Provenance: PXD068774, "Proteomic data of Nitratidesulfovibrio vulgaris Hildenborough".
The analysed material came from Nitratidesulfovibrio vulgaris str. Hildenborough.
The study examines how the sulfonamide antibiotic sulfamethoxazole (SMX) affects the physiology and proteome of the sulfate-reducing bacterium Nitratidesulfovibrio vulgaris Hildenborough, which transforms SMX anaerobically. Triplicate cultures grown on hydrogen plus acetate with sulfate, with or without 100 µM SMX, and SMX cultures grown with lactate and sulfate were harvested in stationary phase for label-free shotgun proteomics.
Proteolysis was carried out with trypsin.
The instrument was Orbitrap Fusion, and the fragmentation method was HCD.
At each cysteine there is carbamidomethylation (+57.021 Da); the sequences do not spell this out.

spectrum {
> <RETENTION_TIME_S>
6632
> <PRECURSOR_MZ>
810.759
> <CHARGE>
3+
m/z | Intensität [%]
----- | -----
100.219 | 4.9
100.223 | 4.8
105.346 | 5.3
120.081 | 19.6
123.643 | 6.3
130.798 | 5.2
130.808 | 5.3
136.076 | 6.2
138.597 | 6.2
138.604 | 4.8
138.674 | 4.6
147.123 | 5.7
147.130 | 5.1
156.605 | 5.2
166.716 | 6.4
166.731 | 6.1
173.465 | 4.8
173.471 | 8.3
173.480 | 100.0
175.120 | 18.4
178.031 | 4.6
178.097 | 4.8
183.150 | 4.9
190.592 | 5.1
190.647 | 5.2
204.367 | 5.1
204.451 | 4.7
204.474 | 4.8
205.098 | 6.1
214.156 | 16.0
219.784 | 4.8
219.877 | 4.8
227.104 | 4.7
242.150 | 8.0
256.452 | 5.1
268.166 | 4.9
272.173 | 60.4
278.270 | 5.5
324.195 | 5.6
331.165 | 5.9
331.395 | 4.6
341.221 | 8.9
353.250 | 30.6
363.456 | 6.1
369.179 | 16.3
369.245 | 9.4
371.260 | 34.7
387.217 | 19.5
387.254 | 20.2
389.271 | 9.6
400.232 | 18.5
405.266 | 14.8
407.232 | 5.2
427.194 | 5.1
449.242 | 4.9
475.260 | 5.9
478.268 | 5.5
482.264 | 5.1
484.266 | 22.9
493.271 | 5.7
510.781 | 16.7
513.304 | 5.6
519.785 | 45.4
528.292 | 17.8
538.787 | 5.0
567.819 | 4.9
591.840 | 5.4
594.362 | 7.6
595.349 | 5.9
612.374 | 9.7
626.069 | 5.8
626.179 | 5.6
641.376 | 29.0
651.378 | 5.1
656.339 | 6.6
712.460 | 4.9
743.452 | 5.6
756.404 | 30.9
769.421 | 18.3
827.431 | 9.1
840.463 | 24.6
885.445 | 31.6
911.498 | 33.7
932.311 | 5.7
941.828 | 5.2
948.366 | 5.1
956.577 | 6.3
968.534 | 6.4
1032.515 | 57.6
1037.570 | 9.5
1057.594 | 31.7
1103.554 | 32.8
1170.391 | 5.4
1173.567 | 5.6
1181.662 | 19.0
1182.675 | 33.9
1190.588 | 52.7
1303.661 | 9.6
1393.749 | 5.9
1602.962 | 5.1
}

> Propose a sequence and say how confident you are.
QIVTAVGSGATAALSAFEDLQQPR
How sure: 99%

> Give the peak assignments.
immonium F (120.081), y1 (175.120), a2 (214.156), b2 (242.150), y2 (272.173), b3-NH3 (324.195), b3 (341.221), y3 (400.232), b5 (513.304), y4 (528.292), b6-H2O (594.362), b6-NH3 (595.349), b6 (612.374), y5 (641.376), y6 (756.404), y7 (885.445), y8 (1032.515), y9 (1103.554), y10-NH3 (1173.567), y10 (1190.588), y11 (1303.661)

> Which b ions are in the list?
b2, b3, b5 and b6.

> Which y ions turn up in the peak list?
y1, y2, y3, y4, y5, y6, y7, y8, y9, y10 and y11.

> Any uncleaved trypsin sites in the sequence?
No, none.